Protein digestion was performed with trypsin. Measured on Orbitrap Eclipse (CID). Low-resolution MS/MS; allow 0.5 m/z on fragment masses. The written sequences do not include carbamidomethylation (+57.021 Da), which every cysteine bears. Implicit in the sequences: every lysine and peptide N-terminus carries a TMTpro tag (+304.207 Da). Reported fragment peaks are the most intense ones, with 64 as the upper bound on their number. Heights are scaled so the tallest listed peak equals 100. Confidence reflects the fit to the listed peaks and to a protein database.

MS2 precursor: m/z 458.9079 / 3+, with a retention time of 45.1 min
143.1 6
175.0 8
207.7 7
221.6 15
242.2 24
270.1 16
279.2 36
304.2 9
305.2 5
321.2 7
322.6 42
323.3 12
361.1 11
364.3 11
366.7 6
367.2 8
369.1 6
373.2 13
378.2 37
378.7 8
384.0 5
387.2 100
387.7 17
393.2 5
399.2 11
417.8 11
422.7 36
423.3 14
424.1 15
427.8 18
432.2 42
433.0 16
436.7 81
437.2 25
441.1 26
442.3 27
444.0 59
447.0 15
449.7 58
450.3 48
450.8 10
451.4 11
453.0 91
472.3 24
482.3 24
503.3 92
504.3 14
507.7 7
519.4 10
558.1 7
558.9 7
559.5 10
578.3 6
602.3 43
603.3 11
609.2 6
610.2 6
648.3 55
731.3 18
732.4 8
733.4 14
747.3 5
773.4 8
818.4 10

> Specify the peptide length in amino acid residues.
Length: 9 residues.

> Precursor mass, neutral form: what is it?
1373.702 Da, obtained as 3 × (m/z − 1.00728).

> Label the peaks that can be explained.
175.0	y1 +R
361.1	y2 +W
432.2	y3 +A
503.3	y4 +A
602.3	y5 +V
731.3	y6 +E
366.7	y6^2+
818.4	y7 +S
442.3	b1 +H
221.6	b1^2+
279.2	b2^2+ +D
322.6	b3^2+ +S
773.4	b4 +E
387.2	b4^2+
436.7	b5^2+ +V
472.3	b6^2+ +A
507.7	b7^2+ +A
378.2	b4-H2O^2+
427.8	b5-H2O^2+
453.0	parent-H2O^3+
433.0	y3 isotope
504.3	y4 isotope
603.3	y5 isotope
732.4	y6 isotope

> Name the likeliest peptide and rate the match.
{"HDSEVAAWR": "secure"}

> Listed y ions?
y1, y2, y3, y4, y5, y6 and y7.

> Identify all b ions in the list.
b1, b2, b3, b4, b5, b6 and b7.